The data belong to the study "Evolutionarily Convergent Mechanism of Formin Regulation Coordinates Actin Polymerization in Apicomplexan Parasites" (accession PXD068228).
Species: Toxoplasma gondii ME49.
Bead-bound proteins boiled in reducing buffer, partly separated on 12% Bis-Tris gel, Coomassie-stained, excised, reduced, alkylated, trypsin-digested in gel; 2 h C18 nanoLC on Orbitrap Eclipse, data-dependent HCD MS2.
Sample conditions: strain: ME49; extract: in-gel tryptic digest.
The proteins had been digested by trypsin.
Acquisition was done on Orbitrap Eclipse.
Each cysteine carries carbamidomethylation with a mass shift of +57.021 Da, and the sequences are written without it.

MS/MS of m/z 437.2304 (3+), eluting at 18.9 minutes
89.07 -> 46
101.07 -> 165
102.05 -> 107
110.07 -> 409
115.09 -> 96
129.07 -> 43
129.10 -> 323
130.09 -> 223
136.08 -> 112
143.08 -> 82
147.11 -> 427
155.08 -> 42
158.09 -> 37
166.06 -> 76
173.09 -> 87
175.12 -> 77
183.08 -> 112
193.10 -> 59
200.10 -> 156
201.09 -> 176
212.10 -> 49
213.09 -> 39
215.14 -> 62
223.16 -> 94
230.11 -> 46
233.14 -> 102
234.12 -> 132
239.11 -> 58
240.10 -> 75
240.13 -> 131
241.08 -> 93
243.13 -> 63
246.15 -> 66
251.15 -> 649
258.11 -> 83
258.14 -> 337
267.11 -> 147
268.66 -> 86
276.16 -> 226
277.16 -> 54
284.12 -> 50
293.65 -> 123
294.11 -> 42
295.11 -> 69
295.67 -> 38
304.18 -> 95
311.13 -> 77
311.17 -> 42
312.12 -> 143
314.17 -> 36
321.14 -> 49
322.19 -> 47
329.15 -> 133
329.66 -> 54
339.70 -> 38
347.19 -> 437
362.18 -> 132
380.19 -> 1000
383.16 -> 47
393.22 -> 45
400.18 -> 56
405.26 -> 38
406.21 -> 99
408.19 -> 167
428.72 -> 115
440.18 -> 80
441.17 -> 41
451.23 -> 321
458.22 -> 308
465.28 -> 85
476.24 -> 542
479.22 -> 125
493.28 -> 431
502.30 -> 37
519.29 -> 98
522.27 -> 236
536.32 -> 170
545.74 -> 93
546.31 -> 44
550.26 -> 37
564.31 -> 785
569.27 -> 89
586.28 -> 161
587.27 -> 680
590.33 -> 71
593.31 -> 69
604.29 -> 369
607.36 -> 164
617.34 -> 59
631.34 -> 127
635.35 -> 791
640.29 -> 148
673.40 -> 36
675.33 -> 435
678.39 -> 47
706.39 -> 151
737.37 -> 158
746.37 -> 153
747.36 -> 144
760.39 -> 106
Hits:
- LHELAAAQEAEK (confidence 99%)
Monoisotopic mass: 1308.6674 Da | Precursor mass error: +1.5 ppm | Explained intensity: 75% | Protein: Serine aminopeptidase S33 domain-containing protein (TGME49_286580, S8F5C0) | Protein positions: 471-482 | Precursor neutral mass: 1308.669 Da | Stretches of unproven order: L1-H2
Identified fragments:
101.07: immonium Q
102.05: immonium E
110.07: immonium H
115.09: internal AA-CO
129.10: y1-H2O
130.09: y1-NH3
143.08: internal AA
147.11: y1
173.09: internal EA-CO
183.08: internal EA-H2O
200.10: internal AQ
201.09: internal EA
215.14: internal EL-CO
223.16: a2
230.11: internal QE-CO
239.11: internal HE-CO
240.10: internal QE-H2O
243.13: internal EL
251.15: b2
258.11: internal QE
258.14: y2-H2O
267.11: internal HE
276.16: y2
293.65: y5-H2O(2+)
311.13: internal AQE-H2O
314.17: internal ELA
329.15: internal AQE
329.66: y6-NH3(2+)
347.19: y3
362.18: b3-H2O
380.19: b3
400.18: internal AAQE
451.23: internal HELA
458.22: y4-H2O
465.28: a4
476.24: y4
493.28: b4
536.32: a5
546.31: b5-H2O
564.31: b5
586.28: y5-H2O
587.27: y5-NH3
604.29: y5
607.36: a6
617.34: b6-H2O
635.35: b6
675.33: y6
678.39: a7
706.39: b7
746.37: y7